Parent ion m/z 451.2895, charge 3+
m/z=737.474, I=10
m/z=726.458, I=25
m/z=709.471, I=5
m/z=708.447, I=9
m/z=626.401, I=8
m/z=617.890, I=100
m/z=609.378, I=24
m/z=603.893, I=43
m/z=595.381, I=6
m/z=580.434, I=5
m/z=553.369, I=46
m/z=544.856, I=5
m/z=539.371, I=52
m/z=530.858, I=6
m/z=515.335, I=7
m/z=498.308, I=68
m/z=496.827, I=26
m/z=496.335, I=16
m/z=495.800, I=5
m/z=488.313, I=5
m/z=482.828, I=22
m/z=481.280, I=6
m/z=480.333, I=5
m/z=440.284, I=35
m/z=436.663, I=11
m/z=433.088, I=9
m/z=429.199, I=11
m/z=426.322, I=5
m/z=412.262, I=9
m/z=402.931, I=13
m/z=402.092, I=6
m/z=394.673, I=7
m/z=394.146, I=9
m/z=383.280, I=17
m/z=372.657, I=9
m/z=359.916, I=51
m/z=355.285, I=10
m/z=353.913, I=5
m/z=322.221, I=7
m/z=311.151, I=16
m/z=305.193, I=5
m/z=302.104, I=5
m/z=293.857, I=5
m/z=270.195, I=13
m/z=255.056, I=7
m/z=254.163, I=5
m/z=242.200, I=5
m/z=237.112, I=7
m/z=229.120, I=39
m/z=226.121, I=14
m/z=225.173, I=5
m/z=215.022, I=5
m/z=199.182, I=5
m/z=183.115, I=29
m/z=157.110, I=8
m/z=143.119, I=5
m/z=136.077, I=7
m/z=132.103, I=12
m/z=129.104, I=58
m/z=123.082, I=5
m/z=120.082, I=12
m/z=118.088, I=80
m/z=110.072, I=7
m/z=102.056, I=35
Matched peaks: [(118.088, "y1 +V"), (726.458, "y6"), (270.195, "b2 +RI"), (383.280, "b3 +I"), (498.308, "b4 +D"), (626.401, "b5 +K"), (440.284, "b7^2 +PR"), (496.827, "b8^2 +I"), (553.369, "b9^2 +I"), (617.890, "b10^2 +E"), (229.120, "y2-H2O"), (708.447, "y6-H2O"), (481.280, "b4-NH3"), (609.378, "b5-NH3"), (305.193, "b5-NH3^2"), (488.313, "b8-NH3^2"), (544.856, "b9-NH3^2"), (242.200, "a2"), (355.285, "a3"), (254.163, "int. PR"), (480.333, "int. PRII"), (102.056, "immonium E")]
Likeliest peptide: RIIDKPRIIEV
Chance of being right: 99%
Theoretical neutral mass: 1350.8347 Da
Mass error: +8.8 ppm
Intensity explained: 52%
Bond coverage: 8 of 10
Source protein: Selenide, water dikinase 1 (SEPHS1, P49903)
Location: 365-375

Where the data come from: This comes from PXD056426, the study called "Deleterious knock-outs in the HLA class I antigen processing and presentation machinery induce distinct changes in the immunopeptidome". Derived from Homo sapiens. Sample conditions: strain: HAP1; material: cultured cells; extract: HLA class I immunopeptides (W6/32 immunoprecipitation). Enzyme field: none; sample not digested. Recorded with HCD fragmentation (instrument: Q Exactive HF).